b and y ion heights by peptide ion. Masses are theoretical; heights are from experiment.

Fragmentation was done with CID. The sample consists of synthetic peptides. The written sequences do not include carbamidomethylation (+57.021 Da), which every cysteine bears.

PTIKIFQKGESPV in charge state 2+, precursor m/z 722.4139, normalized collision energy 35
• (215.139 25) <y2>
• (302.171 21) <y3>
• (312.192 10) <b3>
• (431.214 3) <y4>
• (440.287 24) <b4>
• (478.800 3) <b8++>
• (488.235 4) <y5>
• (507.311 3) <b9++>
• (553.371 39) <b5>
• (566.822 11) <y10++>
• (571.832 13) <b10++>
• (615.348 77) <b11++>
• (616.330 38) <y6>
• (623.364 39) <y11++>
• (663.874 48) <b12++>
• (673.888 34) <y12++>
• (700.439 73) <b6>
• (744.389 10) <y7>
• (828.498 28) <b7>
• (891.457 100) <y8>
• (956.593 37) <b8>
• (1004.541 76) <y9>
• (1013.614 7) <b9>
• (1132.636 28) <y10>
• (1142.657 48) <b10>
• (1229.689 79) <b11>
• (1245.720 4) <y11>

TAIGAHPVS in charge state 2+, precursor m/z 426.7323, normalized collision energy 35
• (173.092 40) <b2>
• (286.176 19) <b3>
• (302.171 5) <y3>
• (324.677 5) <b7++>
• (340.690 48) <y7++>
• (343.198 5) <b4>
• (374.211 18) <b8++>
• (376.208 3) <y8++>
• (414.235 10) <b5>
• (439.230 5) <y4>
• (510.267 9) <y5>
• (551.294 5) <b6>
• (567.289 90) <y6>
• (680.373 100) <y7>
• (747.415 4) <b8>
• (751.410 2) <y8>

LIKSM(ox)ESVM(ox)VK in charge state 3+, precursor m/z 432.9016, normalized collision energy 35
• (227.175 12) <b2>
• (295.173 1) <b5++>
• (359.694 3) <b6++>
• (393.217 3) <y3>
• (403.210 4) <b7++>
• (471.717 3) <y8++>
• (492.285 28) <y4>
• (535.765 100) <y9++>
• (579.317 7) <y5>
• (592.307 60) <y10++>
• (708.360 3) <y6>
• (942.427 2) <y8>

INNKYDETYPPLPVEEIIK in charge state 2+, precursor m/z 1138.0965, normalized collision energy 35
• (373.281 1) <y3>
• (470.272 5) <b4>
• (502.324 7) <y4>
• (619.788 2) <b10++>
• (631.366 8) <y5>
• (633.336 33) <b5>
• (699.898 5) <y12++>
• (730.435 3) <y6>
• (748.362 21) <b6>
• (764.419 5) <y13++>
• (827.487 100) <y7>
• (877.405 30) <b7>
• (940.571 22) <y8>
• (951.960 5) <b16++>
• (967.511 10) <y16++>
• (978.453 22) <b8>
• (1008.502 8) <b17++>
• (1024.533 18) <y17++>
• (1037.624 37) <y9>
• (1065.044 3) <b18++>
• (1081.554 6) <y18++>
• (1134.677 1) <y10>
• (1141.516 11) <b9>
• (1238.569 9) <b10>
• (1297.740 57) <y11>
• (1335.622 2) <b11>
• (1398.788 38) <y12>
• (1448.706 40) <b12>
• (1527.830 29) <y13>
• (1642.857 26) <y14>
• (1644.827 5) <b14>
• (1773.869 5) <b15>
• (1805.921 28) <y15>
• (1902.912 3) <b16>

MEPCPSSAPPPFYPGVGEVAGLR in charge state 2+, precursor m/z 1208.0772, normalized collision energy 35
• (701.394 2) <y7>
• (702.259 1) <b6>
• (729.891 1) <y14++>
• (778.417 8) <y15++>
• (789.291 2) <b7>
• (860.328 35) <b8>
• (949.494 6) <y19++>
• (954.537 19) <y10>
• (957.380 3) <b9>
• (1078.036 85) <y21++>
• (1117.600 6) <y11>
• (1298.554 3) <b12>
• (1361.721 3) <y13>
• (1458.774 8) <y14>
• (1461.618 11) <b13>
• (1555.827 100) <y15>
• (1558.671 1) <b14>
• (1626.864 6) <y16>
• (1713.896 2) <y17>
• (1714.760 3) <b16>
• (1897.981 4) <y19>

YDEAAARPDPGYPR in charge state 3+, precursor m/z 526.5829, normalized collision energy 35
• (272.172 1) <y2>
• (279.098 26) <b2>
• (295.158 4) <y5++>
• (389.180 8) <b7++>
• (401.198 5) <y7++>
• (408.140 11) <b3>
• (435.235 2) <y3>
• (479.177 22) <b4>
• (492.257 3) <y4>
• (495.220 10) <b9++>
• (514.767 33) <y9++>
• (550.214 41) <b5>
• (572.257 1) <b11++>
• (585.804 50) <y11++>
• (589.309 32) <y5>
• (621.251 3) <b6>
• (650.326 100) <y12++>
• (653.789 2) <b12++>
• (704.336 2) <y6>
• (707.839 29) <y13++>
• (777.353 3) <b7>
• (801.389 5) <y7>

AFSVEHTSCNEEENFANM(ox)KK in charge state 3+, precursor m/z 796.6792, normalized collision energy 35
• (275.208 3) <y2>
• (304.165 2) <y5++>
• (306.145 8) <b3>
• (377.699 5) <y6++>
• (405.213 2) <b4>
• (422.243 5) <y3>
• (434.721 17) <y7++>
• (499.242 16) <y8++>
• (510.216 2) <b9++>
• (534.256 5) <b5>
• (536.286 22) <y4>
• (563.763 6) <y9++>
• (567.238 5) <b10++>
• (607.323 29) <y5>
• (628.285 8) <y10++>
• (631.759 10) <b11++>
• (671.315 19) <b6>
• (685.306 19) <y11++>
• (696.280 16) <b12++>
• (754.392 33) <y6>
• (760.802 13) <b13++>
• (765.322 44) <y12++>
• (772.362 13) <b7>
• (808.838 14) <y13++>
• (817.823 5) <b14++>
• (859.394 54) <b8>
• (868.435 30) <y7>
• (891.357 14) <b15++>
• (926.876 5) <b16++>
• (927.891 100) <y15++>
• (983.897 33) <b17++>
• (992.412 78) <y16++>
• (997.477 24) <y8>
• (1019.425 13) <b9>
• (1041.946 30) <y17++>
• (1057.415 5) <b18++>
• (1085.462 65) <y18++>
• (1121.462 11) <b19++>
• (1126.520 14) <y9>
• (1133.468 6) <b10>
• (1255.562 2) <y10>
• (1262.511 11) <b11>
• (1391.553 8) <b12>
• (1520.596 5) <b13>
• (1616.668 2) <y13>

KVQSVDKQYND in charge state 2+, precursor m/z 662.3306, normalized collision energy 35
• (228.171 7) <b2>
• (356.229 5) <b3>
• (411.151 7) <y3>
• (539.210 33) <y4>
• (542.330 12) <b5>
• (548.749 5) <y9++>
• (595.812 100) <b10++>
• (598.283 12) <y10++>
• (782.332 28) <y6>
• (785.452 12) <b7>
• (881.400 7) <y7>
• (913.510 12) <b8>
• (968.432 19) <y8>
• (1076.573 21) <b9>
• (1096.491 9) <y9>
• (1195.559 16) <y10>